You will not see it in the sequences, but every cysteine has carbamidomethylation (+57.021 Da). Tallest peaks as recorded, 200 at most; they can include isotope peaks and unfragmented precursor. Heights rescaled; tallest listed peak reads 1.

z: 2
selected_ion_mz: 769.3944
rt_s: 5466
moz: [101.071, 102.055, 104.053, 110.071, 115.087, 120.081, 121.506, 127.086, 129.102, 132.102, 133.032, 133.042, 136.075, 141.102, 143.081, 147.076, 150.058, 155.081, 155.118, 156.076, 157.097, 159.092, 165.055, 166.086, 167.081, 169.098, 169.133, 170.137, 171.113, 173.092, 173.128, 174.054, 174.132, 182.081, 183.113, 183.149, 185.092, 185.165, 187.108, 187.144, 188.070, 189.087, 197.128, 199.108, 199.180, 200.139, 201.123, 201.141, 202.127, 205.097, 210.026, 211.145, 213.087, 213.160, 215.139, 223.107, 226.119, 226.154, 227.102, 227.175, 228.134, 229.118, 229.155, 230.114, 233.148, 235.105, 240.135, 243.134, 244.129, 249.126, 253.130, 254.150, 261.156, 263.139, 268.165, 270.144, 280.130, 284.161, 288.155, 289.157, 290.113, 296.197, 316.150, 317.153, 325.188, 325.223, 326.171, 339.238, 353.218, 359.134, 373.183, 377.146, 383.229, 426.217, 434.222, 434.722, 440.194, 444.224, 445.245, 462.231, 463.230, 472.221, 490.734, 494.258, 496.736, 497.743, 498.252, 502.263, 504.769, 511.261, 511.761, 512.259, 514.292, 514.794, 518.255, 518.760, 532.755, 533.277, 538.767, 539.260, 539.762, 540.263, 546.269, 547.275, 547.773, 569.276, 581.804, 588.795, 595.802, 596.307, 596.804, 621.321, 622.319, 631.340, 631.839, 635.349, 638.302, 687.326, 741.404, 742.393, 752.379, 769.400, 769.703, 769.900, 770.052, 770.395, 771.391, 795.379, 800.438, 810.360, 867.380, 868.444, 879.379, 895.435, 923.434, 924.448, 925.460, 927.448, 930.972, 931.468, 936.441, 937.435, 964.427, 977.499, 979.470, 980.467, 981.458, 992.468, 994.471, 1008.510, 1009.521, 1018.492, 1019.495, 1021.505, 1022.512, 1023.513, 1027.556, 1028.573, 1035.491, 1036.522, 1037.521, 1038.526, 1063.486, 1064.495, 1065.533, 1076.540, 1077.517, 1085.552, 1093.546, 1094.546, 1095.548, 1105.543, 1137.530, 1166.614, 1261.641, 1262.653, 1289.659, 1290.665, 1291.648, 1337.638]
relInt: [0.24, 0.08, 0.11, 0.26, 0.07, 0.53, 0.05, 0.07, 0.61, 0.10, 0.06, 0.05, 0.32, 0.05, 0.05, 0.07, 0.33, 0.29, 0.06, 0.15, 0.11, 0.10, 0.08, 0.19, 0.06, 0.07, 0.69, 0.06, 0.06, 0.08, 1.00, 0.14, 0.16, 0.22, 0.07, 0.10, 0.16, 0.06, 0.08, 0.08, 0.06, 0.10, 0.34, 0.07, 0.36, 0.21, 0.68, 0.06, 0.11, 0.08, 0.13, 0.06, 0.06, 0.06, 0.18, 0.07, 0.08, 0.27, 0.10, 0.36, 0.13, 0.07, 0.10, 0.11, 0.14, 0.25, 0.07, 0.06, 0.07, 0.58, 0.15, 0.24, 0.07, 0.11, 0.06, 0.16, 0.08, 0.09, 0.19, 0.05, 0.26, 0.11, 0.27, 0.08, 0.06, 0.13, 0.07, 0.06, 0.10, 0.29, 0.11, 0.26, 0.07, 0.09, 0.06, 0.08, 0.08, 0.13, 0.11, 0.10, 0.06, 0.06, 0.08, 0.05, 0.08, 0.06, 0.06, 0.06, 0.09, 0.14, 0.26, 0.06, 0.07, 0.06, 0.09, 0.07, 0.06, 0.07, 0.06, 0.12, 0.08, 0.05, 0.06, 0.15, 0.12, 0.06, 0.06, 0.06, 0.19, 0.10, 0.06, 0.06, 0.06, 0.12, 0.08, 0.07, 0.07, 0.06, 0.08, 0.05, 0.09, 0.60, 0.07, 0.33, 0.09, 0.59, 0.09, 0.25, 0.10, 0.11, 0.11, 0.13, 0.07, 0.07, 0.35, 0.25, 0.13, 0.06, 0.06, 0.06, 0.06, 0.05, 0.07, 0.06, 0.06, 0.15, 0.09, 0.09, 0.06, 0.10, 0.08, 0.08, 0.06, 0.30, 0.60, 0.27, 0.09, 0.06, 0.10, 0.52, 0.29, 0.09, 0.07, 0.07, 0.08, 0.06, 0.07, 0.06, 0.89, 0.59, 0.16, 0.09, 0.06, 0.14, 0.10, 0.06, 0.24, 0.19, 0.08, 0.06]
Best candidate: ILVGDHCQLGPVVM
Probability correct: 99%
Also possible: none found
Molecular formula: C67H112N18O19S2
Calculated monoisotopic mass: 1536.7793 Da
Precursor error: -3.3 ppm
Share of listed intensity explained: 30%
Cleavages seen: 9 of 13
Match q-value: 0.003
Source protein: Regulator of nonsense transcripts 1 (UPF1, Q92900)
Location: 669-682
Observed mass: 1536.774 Da
Specificity: one end was not made by the enzyme
Residues whose order the peaks leave open: V3-H6
Marked peaks: 101.071 = imm. Q; 104.053 = imm. M; 110.071 = imm. H; 133.042 = imm. C(cam); 150.058 = y1; 199.180 = a2; 227.175 = b2; 249.126 = y2; 254.150 = internal-GPV; 268.165 = internal-LGP; 296.197 = internal-PVV; 353.218 = internal-GPVV; 445.245 = y4; 502.263 = y5; 538.767 = b10-NH3++; 547.275 = b10++; 547.773 = b10++ isotope; 595.802 = b11++; 596.307 = b11++ isotope; 596.804 = b11++ 2nd isotope; 635.349 = b6; 769.400 = precursor++; 769.900 = precursor++ isotope; 770.395 = precursor++ 2nd isotope; 795.379 = b7; 923.434 = b8; 1036.522 = b9; 1037.521 = b9 isotope; 1038.526 = b9 2nd isotope; 1093.546 = b10; 1094.546 = b10 isotope; 1095.548 = b10 2nd isotope; 1289.659 = b12; 1290.665 = b12 isotope

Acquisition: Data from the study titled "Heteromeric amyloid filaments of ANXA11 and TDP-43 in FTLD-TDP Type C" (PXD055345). The sample analysed here came from Homo sapiens. Conditions of this sample: material: prefrontal cortex, sarkosyl-insoluble filament extract; clinical group: FTLD-TDP type C; extract: sarkosyl-insoluble, chymotrypsin digest; fraction: 4. Digest: chymotrypsin. Instrument used: Q Exactive Plus. Fragmentation used: HCD.